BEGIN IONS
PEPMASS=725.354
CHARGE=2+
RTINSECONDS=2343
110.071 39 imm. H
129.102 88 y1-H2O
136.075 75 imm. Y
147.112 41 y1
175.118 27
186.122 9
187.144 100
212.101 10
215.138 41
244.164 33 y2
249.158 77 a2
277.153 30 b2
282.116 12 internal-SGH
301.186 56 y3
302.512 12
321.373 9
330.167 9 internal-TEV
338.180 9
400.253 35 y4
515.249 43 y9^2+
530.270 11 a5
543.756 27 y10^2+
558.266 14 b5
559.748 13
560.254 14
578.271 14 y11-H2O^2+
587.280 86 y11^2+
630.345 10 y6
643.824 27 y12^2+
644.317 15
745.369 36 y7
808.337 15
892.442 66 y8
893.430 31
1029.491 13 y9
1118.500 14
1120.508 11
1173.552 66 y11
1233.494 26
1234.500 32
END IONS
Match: YLSGHFDTEVGPK
Reliability: 99%
Matched intensity: 70%
Taxon: Nasonia vitripennis
Neutral mass: 1448.693 Da

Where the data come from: Derived from Nasonia vitripennis. Tissues crushed in liquid nitrogen, lysed in PBS with 0.1% SDS and protease inhibitors; 15 µg short-run SDS-PAGE, single band in-gel reduced, alkylated, trypsin-digested; label-free nanoLC-MS/MS on Q Exactive HF. Proteins were proteolysed with trypsin. Data acquired on Q Exactive HF.